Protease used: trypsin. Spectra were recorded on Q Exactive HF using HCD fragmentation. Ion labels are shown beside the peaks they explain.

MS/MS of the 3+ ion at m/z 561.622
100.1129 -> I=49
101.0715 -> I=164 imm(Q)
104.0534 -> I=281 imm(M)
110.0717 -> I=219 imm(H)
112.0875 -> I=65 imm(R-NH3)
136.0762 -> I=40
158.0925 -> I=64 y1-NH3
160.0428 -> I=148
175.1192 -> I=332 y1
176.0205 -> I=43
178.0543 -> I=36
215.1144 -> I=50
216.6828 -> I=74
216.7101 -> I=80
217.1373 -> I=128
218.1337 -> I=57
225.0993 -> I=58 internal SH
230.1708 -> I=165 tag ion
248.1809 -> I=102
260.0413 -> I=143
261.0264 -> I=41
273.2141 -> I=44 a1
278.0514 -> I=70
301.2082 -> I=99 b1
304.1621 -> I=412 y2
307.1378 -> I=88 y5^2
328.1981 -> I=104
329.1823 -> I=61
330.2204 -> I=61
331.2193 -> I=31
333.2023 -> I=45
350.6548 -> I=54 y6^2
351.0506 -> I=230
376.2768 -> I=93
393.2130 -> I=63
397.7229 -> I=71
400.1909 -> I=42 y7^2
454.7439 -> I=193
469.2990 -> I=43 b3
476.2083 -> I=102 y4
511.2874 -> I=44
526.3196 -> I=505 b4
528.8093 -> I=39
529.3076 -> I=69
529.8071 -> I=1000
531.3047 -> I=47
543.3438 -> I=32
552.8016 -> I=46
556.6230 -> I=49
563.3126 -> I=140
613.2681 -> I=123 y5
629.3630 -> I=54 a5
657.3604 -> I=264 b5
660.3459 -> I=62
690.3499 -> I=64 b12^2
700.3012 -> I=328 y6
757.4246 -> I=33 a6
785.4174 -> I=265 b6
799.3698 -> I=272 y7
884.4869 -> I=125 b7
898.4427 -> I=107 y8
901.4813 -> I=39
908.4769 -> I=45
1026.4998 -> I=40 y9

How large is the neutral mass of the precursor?
Computed: 1681.844 Da. Method: (m/z − 1.00728) × 3.

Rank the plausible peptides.
1. [+229.1629]-APAGMQVVSHGDER: 99%

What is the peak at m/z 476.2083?
The m/z 476.2083 peak is y4, meaning the last 4 residues (GDER), charge 1+.

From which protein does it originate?
Hexosyltransferase (Chpf2, D4ADR5), residues 142 to 155 (shared; other genes: 1).

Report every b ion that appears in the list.
b1, b3, b4, b5, b6, b7 and b12.